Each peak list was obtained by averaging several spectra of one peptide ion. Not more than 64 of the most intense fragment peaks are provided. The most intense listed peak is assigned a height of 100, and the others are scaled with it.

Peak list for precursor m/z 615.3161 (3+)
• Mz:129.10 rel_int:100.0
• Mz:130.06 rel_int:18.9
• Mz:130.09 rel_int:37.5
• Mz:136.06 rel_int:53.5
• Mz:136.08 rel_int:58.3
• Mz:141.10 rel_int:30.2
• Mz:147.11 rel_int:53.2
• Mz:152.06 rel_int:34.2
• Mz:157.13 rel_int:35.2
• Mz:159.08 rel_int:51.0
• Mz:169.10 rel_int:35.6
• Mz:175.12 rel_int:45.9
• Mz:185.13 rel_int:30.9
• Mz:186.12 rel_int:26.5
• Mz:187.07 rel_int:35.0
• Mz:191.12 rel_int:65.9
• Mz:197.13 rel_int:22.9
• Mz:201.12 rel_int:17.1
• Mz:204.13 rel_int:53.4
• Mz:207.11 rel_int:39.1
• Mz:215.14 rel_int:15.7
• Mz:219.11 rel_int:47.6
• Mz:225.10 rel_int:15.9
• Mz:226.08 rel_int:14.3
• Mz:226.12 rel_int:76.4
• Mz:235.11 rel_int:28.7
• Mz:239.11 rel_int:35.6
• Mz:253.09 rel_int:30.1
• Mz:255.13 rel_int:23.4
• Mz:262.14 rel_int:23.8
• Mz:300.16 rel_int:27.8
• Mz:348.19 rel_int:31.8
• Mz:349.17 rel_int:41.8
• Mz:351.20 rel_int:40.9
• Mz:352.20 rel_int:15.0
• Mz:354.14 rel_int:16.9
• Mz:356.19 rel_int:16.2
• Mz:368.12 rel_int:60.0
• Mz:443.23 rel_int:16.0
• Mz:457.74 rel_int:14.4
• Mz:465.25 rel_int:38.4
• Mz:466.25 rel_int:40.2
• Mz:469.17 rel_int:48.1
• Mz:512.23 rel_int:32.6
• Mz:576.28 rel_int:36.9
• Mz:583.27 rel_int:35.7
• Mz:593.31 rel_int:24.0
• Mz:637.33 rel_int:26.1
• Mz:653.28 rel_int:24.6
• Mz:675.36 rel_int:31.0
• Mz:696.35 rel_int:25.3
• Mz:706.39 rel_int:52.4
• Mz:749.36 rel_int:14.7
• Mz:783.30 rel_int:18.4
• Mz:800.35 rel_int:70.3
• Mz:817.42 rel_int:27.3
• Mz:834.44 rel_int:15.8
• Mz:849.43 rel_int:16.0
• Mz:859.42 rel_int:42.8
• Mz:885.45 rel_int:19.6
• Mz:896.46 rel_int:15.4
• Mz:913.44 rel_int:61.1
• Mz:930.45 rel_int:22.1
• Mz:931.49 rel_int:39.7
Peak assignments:
ion	m/z
y1 +K	147.11
y2 +G	204.13
y3 +F	351.20
y4 +N	465.25
y5 +Q	593.31
y6 +L	706.39
y7 +Q	834.44
y8 +P	931.49
y8^2	466.25
b2 +FA	219.11
b7	800.35
b8 +L	913.44
y1-H2O	129.10
y1-NH3	130.09
y2-H2O	186.12
y5-NH3	576.28
y7-NH3	817.42
y8-NH3^2	457.74
a2	191.12
a8	885.45
internal LTH	352.20
internal THD	354.14
internal LQN	356.19
internal HDD	368.12
internal THDD	469.17
Top hit: FALTHDDLPQLQNFGK
Match confidence: very high
Other candidates: none in contention
Modified residues: none; Formula: C84H126N22O25; Calculated mass: 1842.9264 Da; Share of listed intensity explained: 46%; Bond coverage: 10 of 15; Residues whose order the peaks leave open: F1-A2, L3-D7

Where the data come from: The sample under study is from Escherichia coli. The fragments were produced by HCD.